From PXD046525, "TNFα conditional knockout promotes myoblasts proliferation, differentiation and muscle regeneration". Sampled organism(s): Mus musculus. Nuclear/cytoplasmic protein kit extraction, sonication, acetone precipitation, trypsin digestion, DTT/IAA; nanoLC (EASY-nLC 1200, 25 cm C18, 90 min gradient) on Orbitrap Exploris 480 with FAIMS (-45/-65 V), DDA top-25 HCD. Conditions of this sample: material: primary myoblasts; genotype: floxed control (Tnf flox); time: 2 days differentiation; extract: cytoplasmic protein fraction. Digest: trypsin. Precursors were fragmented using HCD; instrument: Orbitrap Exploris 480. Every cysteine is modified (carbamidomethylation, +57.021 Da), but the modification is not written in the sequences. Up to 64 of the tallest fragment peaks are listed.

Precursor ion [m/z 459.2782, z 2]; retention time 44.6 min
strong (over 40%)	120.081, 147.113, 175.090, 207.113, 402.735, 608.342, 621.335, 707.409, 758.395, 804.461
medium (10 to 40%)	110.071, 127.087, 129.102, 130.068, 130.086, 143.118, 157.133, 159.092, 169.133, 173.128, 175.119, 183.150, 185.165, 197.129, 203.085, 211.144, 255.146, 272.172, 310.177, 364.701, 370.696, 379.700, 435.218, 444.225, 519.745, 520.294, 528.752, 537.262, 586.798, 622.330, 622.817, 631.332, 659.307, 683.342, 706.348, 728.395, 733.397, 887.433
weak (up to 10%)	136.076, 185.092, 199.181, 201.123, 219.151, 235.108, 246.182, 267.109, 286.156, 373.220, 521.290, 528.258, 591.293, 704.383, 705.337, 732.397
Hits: {"LPVFNTVK": 0.99}
Monoisotopic mass: 916.5382 Da; Error: +4.0 ppm; Share of listed intensity explained: 30%; Backbone bonds with an ion: 5 of 7; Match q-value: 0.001; Taxon: Mus musculus; Precursor neutral mass: 916.542 Da; Termini: one end was not made by the enzyme; Order taken from the database: F4-T6
Fragment annotation: [(402.735, "y7^2"), (608.342, "y5"), (120.081, "imm(F)"), (707.409, "y6"), (804.461, "y7"), (147.113, "y1"), (129.102, "y1-H2O"), (211.144, "b2"), (130.086, "y1-NH3"), (183.150, "a2"), (246.182, "y2")]